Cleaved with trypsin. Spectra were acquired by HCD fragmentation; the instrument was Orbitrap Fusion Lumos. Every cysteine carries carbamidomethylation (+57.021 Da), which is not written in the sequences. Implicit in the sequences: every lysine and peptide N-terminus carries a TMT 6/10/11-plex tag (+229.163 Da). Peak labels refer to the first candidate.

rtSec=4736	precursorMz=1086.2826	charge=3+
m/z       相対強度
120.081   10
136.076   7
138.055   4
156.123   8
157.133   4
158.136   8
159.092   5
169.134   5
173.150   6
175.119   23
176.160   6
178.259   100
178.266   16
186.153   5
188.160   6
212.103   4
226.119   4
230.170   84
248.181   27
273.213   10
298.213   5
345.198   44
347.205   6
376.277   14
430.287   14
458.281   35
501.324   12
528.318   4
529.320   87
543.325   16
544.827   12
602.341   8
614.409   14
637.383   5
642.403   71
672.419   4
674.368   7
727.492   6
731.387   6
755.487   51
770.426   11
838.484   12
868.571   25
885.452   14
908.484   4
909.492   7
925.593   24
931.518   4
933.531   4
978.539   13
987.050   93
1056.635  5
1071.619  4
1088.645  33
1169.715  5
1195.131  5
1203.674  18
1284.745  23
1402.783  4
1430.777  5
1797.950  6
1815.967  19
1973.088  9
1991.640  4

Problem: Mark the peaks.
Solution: 987.050 y14++, 529.320 b3, 230.170 intact tag, 642.403 b4, 755.487 b5, 345.198 b1, 458.281 b2, 1088.645 y8, 868.571 b6, 925.593 b7, 1284.745 b10, 175.119 y1, 1203.674 y9, 543.325 y5, 885.452 PAEKDD internal, 430.287 a2, 614.409 a4, 978.539 y14-NH3++, 501.324 a3, 838.484 y11++, 544.827 y8++, 770.426 PAEKD internal, 1973.088 y14, 602.341 y9++, 674.368 y6, 347.205 y3, 727.492 a5, 731.387 y7, 1169.715 b9, 1056.635 b8, 298.213 LAI internal, 1195.131 y18++, 1071.619 y8-NH3

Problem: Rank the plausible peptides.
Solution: DLAILLGMLDPAEKDDKGMPVTAR
Probability correct: 0.99